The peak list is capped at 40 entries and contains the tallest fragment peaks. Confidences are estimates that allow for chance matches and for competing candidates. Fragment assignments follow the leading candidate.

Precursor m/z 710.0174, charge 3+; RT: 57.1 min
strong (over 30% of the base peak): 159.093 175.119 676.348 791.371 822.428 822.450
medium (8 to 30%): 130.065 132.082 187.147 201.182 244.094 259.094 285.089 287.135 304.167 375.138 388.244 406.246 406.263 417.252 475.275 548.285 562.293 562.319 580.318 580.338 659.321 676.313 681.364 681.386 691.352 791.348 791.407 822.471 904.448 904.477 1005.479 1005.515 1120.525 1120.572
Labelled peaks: 175.119 y1, 304.167 y2, 417.252 y3, 548.285 y4, 676.348 y5, 791.371 y6, 904.448 y7, 1005.515 y8, 1120.525 y9, 406.263 b1, 580.318 b3, 822.450 b5, 287.135 y2-NH3, 659.321 y5-NH3, 475.275 b2-H2O, 562.319 b3-H2O, 691.352 b4-H2O, 244.094 internal-DQ, 159.093 W immonium
Candidates, best first:
1. (itraq8)-TSSEIWDTLDQMLER, very strong, 99%
PTMs: an iTRAQ 8-plex tag on the N-terminus
Precursor error: -7.4 ppm
Matched intensity: 62%
Precursor neutral mass: 2127.030 Da
Order not fixed by the main ion series: E4-I5

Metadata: Source species: Arachis hypogaea. Sample details: run type: fraction series; material: shell; extract: high-pH reversed-phase peptide fraction; itraq channels: mixed treatment conditions. The peptides result from digestion with trypsin. The spectra were recorded on TripleTOF 5600.